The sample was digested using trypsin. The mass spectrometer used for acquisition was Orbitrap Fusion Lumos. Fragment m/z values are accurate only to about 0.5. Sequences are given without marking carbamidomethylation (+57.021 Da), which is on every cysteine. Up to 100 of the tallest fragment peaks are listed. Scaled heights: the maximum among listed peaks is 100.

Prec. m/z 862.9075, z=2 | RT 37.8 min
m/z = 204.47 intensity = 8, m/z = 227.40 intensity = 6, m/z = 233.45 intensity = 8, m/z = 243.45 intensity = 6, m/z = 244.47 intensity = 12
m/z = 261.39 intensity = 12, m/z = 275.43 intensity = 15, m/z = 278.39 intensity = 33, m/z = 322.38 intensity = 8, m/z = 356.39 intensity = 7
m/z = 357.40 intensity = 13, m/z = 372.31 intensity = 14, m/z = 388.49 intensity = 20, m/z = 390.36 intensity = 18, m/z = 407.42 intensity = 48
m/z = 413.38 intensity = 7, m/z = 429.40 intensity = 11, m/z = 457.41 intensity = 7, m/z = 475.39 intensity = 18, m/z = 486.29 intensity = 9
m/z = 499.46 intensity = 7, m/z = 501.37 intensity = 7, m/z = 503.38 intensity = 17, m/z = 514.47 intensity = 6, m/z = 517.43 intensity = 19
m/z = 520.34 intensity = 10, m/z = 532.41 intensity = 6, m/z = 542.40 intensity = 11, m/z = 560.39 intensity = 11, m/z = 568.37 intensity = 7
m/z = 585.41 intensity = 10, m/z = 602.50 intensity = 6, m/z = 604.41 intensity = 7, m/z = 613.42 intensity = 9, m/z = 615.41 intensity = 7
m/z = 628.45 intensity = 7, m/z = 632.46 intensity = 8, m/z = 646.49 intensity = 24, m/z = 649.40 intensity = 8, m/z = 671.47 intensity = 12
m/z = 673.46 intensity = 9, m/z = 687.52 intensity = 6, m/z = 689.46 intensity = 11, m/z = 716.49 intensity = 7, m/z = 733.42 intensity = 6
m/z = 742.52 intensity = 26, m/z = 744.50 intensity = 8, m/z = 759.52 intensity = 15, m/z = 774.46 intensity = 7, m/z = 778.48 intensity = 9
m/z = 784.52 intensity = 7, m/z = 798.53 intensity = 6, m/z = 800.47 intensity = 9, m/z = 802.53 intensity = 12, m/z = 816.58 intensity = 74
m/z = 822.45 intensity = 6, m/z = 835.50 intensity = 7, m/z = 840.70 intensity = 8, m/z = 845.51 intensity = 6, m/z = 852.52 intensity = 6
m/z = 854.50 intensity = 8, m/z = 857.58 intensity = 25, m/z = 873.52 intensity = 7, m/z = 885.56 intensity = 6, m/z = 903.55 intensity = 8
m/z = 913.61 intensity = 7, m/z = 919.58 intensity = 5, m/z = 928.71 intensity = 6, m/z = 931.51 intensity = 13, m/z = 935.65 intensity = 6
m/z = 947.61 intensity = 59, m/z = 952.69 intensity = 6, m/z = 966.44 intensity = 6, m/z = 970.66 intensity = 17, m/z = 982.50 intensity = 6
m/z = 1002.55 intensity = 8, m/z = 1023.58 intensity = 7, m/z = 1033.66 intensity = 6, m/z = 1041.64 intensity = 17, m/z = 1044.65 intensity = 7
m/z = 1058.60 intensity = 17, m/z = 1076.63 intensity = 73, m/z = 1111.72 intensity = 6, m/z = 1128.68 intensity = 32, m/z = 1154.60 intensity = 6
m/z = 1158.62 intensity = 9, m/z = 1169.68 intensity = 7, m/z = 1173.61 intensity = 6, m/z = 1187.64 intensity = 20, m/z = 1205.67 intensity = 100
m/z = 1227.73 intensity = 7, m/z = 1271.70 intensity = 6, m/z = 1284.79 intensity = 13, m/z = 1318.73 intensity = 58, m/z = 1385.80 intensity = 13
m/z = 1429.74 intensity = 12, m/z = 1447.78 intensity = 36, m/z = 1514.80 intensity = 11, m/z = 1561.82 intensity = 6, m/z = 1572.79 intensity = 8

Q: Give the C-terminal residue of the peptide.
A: Lysine, written K.

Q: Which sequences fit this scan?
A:
  YNELEEMGLEELAGK: 99%

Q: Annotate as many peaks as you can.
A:
mz,ion
275.43,y3+ +AGK
388.49,y4+ +L
517.43,y5+ +E
646.49,y6+ +E
759.52,y7+ +L
816.58,y8+ +G
947.61,y9+ +M
1076.63,y10+ +E
1205.67,y11+ +E
1318.73,y12+ +L
1447.78,y13+ +E
278.39,b2+ +YN
407.42,b3+ +E
520.34,b4+ +L
649.40,b5+ +E
778.48,b6+ +E
966.44,b8+ +MG
499.46,y5-H2O+
628.45,y6-H2O+
742.52,y7-NH3+
798.53,y8-H2O+
1058.60,y10-H2O+
1187.64,y11-H2O+
1429.74,y13-H2O+
390.36,b3-NH3+
503.38,b4-NH3+
632.46,b5-NH3+

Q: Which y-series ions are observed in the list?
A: y3, y4, y5, y6, y7, y8, y9, y10, y11, y12 and y13.

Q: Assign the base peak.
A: The ion observed at m/z 1205.67 is y11+. It represents the last 11 residues (EEMGLEELAGK), charge 1+.